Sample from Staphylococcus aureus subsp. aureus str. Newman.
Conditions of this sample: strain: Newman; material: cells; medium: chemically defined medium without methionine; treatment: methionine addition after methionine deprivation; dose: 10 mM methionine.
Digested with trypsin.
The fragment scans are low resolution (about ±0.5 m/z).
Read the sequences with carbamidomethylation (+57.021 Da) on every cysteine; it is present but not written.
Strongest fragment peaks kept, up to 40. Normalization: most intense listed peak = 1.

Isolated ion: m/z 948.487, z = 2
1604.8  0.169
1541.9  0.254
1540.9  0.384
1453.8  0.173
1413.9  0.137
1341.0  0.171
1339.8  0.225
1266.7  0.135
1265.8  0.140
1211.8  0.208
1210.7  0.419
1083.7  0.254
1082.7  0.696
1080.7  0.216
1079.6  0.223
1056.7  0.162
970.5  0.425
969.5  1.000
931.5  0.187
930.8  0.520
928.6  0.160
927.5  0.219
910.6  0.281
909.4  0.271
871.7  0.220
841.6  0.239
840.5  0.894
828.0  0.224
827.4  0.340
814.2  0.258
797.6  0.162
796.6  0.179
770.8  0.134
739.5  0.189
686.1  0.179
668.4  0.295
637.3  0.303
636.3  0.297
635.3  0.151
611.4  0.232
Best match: EIISNEQIETQDELVK[+8.0142]
Reliability: secure, 99%
Mods: a heavy SILAC label on K16 | Share of listed intensity explained: 62% | From protein: Arginine repressor (argR, A6QH66) | Residues: 13-28 | Species: Staphylococcus aureus | Neutral mass: 1894.959 Da
Assignments:
1604.8  0.169 [unknown]
1541.9  0.254 [y13+ iso1]
1540.9  0.384 [y13+]
1453.8  0.173 [y12+]
1413.9  0.137 [unknown]
1341.0  0.171 [unknown]
1339.8  0.225 [y11+]
1266.7  0.135 [unknown]
1265.8  0.140 [unknown]
1211.8  0.208 [y10+ iso1]
1210.7  0.419 [y10+]
1083.7  0.254 [y9+ iso1]
1082.7  0.696 [y9+]
1080.7  0.216 [unknown]
1079.6  0.223 [unknown]
1056.7  0.162 [b9+]
970.5  0.425 [y8+ iso1]
969.5  1.000 [y8+]
931.5  0.187 [unknown]
930.8  0.520 [unknown]
928.6  0.160 [b8+ iso1]
927.5  0.219 [b8+]
910.6  0.281 [b8-NH3+]
909.4  0.271 [unknown]
871.7  0.220 [unknown]
841.6  0.239 [y7+ iso1]
840.5  0.894 [y7+]
828.0  0.224 [unknown]
827.4  0.340 [y14++]
814.2  0.258 [unknown]
797.6  0.162 [unknown]
796.6  0.179 [unknown]
770.8  0.134 [unknown]
739.5  0.189 [y6+]
686.1  0.179 [unknown]
668.4  0.295 [b6-H2O+]
637.3  0.303 [unknown]
636.3  0.297 [unknown]
635.3  0.151 [unknown]
611.4  0.232 [y5+]